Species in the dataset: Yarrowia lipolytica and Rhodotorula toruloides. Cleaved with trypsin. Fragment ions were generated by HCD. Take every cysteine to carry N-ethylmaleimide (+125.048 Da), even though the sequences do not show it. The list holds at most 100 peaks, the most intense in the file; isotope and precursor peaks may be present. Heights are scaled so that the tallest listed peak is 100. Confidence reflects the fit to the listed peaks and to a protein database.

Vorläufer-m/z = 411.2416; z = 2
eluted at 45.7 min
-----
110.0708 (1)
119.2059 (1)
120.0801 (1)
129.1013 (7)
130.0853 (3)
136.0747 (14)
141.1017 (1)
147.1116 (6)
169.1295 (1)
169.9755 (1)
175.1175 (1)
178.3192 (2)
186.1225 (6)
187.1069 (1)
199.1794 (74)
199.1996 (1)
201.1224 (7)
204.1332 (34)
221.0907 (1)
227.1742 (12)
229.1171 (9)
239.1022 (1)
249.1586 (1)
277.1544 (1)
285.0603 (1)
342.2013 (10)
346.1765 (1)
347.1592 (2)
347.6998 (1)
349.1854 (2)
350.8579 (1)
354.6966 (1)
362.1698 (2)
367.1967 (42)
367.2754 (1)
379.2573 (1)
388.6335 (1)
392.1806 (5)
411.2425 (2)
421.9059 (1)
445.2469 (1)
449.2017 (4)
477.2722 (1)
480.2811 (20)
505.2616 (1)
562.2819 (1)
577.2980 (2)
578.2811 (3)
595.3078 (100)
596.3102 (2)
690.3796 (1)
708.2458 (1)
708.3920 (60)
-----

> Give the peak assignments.
y1 +K at 147.11, y2 +G at 204.13, y3 +Y at 367.20, y4 +L at 480.28, y5 +D at 595.31, y6 +I at 708.39, y6²⁺ at 354.70, b2 +II at 227.17, b3 +D at 342.20, y1-H2O at 129.10, y1-NH3 at 130.09, y2-H2O at 186.12, y2-NH3 at 187.11, y3-H2O at 349.19, y5-H2O at 577.30, y5-NH3 at 578.28, y6-H2O at 690.38, a2 at 199.18, parent²⁺ at 411.24, int ID-CO at 201.12, int YG at 221.09, int ID at 229.12, int LY-CO at 249.16, int LY at 277.15, int DLY at 392.18, int DLYG at 449.20, int IDLY at 505.26, immonium Y at 136.07, y5 isotope at 596.31

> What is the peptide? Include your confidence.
{"IIDLYGK": "99%"}

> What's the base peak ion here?
m/z 595.3078 is identified as y5, representing the last 5 residues (DLYGK), charge 1+.

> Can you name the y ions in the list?
y1, y2, y3, y4, y5 and y6.